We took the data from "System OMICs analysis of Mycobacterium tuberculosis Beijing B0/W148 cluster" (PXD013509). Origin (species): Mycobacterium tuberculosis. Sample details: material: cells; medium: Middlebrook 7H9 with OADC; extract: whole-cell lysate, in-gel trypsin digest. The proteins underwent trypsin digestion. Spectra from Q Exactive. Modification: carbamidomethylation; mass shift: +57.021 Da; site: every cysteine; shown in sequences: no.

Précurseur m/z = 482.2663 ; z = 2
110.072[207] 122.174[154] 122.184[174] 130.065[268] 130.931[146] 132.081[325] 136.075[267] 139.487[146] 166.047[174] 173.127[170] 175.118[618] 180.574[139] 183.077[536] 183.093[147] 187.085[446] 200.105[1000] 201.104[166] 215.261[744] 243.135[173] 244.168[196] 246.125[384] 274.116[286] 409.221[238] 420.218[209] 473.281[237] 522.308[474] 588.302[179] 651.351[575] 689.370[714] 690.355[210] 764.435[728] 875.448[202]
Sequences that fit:
  AQIEIYAR	secure
PTMs: none
Formula: C43H70N12O13
Theoretical neutral mass: 962.5185 Da
Matched intensity: 43%
Bonds covered: 5 of 7
Precursor neutral mass: 962.518 Da
Stretches of unproven order: A1-Q2, Y6-A7
Peak identities:
mz,ion
136.075,imm. Y
175.118,y1
183.077,b2-NH3
200.105,b2
243.135,int IE
409.221,y3
522.308,y4
651.351,y5
764.435,y6